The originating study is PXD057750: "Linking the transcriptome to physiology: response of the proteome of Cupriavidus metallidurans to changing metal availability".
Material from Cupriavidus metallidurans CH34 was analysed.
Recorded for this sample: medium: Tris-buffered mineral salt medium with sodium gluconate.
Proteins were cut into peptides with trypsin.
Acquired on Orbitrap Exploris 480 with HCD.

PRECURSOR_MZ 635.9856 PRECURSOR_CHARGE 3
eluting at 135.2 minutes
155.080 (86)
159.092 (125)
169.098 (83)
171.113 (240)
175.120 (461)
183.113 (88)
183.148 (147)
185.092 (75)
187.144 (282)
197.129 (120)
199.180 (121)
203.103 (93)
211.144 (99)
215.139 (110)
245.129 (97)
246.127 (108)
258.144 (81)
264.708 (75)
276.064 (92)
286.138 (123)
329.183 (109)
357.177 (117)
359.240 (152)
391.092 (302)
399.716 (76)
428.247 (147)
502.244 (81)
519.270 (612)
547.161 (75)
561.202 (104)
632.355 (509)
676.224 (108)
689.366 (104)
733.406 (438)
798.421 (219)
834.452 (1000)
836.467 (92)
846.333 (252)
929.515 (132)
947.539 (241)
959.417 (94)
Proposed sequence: VAN(+0.98)GLC(+57.02)DDLLTTLC(+57.02)IAR [0.98]
PTMs: deamidation on N3, carbamidomethylation on C6 and carbamidomethylation on C14
Molecular formula: C79H136N22O28S2
Calculated mass: 1904.9336 Da
Precursor mass error: +0.7 ppm
Source protein: Coenzyme A biosynthesis bifunctional protein CoaBC (dfp, Q1LJB6)
Residues: 98-114
Taxon: Cupriavidus metallidurans
Observed mass: 1904.935 Da
Fragment ions: 171.113 [b2], 175.120 [y1], 185.092 [int. TT-H2O], 187.144 [int. LT-CO], 197.129 [int. LT-H2O], 203.103 [int. TT], 215.139 [int. LT], 258.144 [a3], 276.064 [int. C(+57.02)D], 286.138 [b3], 357.177 [int. AN(+0.98)GL], 359.240 [y3], 391.092 [int. C(+57.02)DD], 502.244 [y4-NH3], 519.270 [y4], 632.355 [y5], 733.406 [y6], 834.452 [y7], 846.333 [b8], 929.515 [y8-H2O], 947.539 [y8], 959.417 [b9]